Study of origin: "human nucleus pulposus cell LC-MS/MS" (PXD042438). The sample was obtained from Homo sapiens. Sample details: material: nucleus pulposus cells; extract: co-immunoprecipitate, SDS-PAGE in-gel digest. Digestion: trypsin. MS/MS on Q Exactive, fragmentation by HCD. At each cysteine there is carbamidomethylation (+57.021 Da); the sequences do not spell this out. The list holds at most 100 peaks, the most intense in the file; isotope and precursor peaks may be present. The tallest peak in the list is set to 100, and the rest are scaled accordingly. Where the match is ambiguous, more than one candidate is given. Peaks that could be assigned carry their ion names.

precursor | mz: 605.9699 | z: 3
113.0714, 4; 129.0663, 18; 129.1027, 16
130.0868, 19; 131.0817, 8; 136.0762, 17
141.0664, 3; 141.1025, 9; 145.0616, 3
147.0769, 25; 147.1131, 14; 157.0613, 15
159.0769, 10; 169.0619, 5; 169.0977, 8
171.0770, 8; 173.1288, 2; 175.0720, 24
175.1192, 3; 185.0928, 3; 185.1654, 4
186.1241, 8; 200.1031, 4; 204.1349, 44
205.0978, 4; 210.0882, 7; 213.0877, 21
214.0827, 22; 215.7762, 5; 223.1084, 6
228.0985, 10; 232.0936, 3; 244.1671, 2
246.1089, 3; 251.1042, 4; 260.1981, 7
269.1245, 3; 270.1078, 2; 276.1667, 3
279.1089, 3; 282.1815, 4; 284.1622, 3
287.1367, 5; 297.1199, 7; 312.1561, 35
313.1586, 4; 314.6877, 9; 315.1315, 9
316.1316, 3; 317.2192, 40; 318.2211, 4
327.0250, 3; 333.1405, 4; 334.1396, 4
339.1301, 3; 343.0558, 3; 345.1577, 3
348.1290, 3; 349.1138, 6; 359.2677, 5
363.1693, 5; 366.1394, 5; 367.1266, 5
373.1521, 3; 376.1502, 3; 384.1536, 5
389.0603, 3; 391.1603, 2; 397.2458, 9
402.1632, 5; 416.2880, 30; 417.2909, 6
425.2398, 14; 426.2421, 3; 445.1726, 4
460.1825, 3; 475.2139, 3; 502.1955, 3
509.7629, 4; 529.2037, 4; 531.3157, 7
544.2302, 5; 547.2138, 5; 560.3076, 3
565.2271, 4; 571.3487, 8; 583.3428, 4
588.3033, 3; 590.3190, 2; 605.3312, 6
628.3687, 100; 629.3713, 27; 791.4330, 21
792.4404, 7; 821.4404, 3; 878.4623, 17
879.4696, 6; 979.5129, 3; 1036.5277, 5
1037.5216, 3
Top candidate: unidentified
Measured neutral mass: 1814.888 Da